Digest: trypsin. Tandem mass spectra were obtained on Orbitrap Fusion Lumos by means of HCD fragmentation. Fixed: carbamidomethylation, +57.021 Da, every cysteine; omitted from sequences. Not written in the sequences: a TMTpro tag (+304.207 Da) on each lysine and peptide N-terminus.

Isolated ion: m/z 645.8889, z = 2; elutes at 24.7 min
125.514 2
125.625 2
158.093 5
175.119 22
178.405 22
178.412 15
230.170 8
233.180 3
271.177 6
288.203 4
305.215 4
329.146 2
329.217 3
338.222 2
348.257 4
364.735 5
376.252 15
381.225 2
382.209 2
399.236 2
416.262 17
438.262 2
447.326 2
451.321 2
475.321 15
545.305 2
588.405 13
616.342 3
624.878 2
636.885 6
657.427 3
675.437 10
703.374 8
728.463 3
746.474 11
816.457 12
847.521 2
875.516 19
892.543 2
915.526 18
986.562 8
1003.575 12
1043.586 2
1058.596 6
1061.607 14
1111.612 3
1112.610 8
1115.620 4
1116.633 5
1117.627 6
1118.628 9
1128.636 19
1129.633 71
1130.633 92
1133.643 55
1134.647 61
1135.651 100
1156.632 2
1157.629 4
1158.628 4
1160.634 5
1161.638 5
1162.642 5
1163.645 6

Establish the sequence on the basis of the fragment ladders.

At charge 2+, a precursor m/z of 645.8889 gives a neutral mass of 1289.763 Da.

y series, C-terminal end first, starting from the mass of water plus a proton (19.018):
y1 175.119: +156.101 = R
y2 288.203: +113.084 = L/I
y3 416.262: +128.059 = Q
y4 545.305: +129.043 = E
y5 616.342: +71.037 = A
y6 703.374: +87.032 = S
y7 816.457: +113.083 = L/I
y8 915.526: +99.069 = V
What is left from the last y ion to MH+: 375.24 = A with the terminal +304.21

b series (read from the N-terminus; start 1.007, a proton):
b1 376.252: +375.245 = A with the terminal +304.21
b2 475.321: +99.069 = V
b3 588.405: +113.084 = L/I
b4 675.437: +87.032 = S
b5 746.474: +71.037 = A
b6 875.516: +129.042 = E
b7 1003.575: +128.059 = Q
From the last b ion to the whole peptide (MH+ - H2O): 269.18 = tentatively L/I + R, order unknown

The match is AVLSAEQLR (calculated mass 1289.763 Da). These steps cannot tell L from I.

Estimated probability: 0.99
Peak annotations:
y1: 175.119
y2: 288.203
y3: 416.262
y4: 545.305
y5: 616.342
y6: 703.374
y7: 816.457
y8: 915.526
b1: 376.252
b2: 475.321
b3: 588.405
b4: 675.437
b5: 746.474
b6: 875.516
b7: 1003.575
y1-NH3: 158.093
y2-NH3: 271.177
y3-NH3: 399.236
b4-H2O: 657.427
b5-H2O: 728.463
a1: 348.257
a2: 447.326
a6: 847.521
parent-H2O^2+: 636.885
internal AEQ: 329.146
tag ion: 305.215